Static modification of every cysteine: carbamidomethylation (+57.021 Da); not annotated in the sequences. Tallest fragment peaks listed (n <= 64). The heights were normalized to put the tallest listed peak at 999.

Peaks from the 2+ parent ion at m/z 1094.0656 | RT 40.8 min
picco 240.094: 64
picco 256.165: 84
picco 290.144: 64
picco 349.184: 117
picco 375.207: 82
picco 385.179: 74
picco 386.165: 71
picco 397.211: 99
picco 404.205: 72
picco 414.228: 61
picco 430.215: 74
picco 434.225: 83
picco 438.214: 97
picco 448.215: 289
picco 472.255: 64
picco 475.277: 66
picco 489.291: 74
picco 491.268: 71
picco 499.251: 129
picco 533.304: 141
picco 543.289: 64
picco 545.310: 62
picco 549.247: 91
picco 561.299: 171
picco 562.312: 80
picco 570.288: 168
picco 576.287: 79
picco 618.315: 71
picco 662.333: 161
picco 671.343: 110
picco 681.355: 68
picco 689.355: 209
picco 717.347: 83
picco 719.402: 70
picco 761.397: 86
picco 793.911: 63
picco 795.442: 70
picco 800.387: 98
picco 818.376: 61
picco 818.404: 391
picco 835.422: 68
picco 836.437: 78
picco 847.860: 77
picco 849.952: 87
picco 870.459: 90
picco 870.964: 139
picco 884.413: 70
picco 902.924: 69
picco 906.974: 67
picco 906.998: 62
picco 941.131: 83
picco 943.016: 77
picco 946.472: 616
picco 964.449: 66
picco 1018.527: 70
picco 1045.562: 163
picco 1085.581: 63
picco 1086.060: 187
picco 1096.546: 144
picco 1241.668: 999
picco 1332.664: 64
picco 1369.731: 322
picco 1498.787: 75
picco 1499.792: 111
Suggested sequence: ASAFALQEQPVVNAVIDDATK
How sure: 99%
Elemental formula: C96H155N25O33
Monoisotopic mass: 2186.1219 Da
Error: -2.4 ppm
Cleavages seen: 11 of 20
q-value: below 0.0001
Protein match: Dihydrolipoyllysine-residue succinyltransferase component of 2-oxoglutarate dehydrogenase complex, mitochondrial (Dlst, Q9D2G2)
Order not shown by the fragments: A1-A5, P10-V11, N13-A14, D18-K21
Fragment annotation: 1241.67 b12 | 946.47 b9 | 818.40 b8 | 1369.73 y13 | 448.22 b5 | 689.36 b7 | 561.30 b6 | 1045.56 y10 | 662.33 y6 | 533.30 a6 | 870.96 y16^2+i | 499.25 internal LQEQ | 1499.79 y14+i | 671.34 b7-18 | 800.39 b8-18 | 549.25 y5 | 870.46 y16^2 | 761.40 y7 | 434.23 y4 | 1498.79 y14 | 430.22 b5-18 | 386.17 internal QEQ | 543.29 b6-18

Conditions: The specimen is from Mus musculus. Experimental condition: material: spleen macrophages; health: beta-thalassemia; genotype: Hbbth3/+ (heterozygous beta1/beta2 globin deletion). Protein cleavage by trypsin. These spectra were measured on timsTOF Pro 2.